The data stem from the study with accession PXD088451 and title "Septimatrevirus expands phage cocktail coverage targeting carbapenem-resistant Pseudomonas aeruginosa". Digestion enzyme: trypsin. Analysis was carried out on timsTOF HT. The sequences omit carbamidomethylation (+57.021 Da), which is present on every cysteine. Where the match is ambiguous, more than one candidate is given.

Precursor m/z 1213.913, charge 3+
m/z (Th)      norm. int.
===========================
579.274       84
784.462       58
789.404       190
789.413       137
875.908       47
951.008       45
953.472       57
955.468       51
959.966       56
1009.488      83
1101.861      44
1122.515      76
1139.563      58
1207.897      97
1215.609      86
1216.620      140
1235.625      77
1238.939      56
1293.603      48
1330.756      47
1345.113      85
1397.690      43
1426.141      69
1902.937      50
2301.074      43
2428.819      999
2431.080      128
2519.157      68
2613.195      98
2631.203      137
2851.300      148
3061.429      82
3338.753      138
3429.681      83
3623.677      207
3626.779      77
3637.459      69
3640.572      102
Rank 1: KTDYDELDVDVASYSVNSLGAGMSIGYPISETSR [about even, 60%] or something else [about even, 40%]
Measured neutral mass: 3638.717 Da
What each peak is:
m/z 2851.300: b27
m/z 2631.203: b25
m/z 789.413: y7
m/z 2431.080: b23
m/z 2613.195: b25-H2O
m/z 1207.897: precursor-H2O 3+
m/z 579.274: y5
m/z 1009.488: y9
m/z 3061.429: b29
m/z 1426.141: b27 2+
m/z 1293.603: b11
m/z 1397.690: y13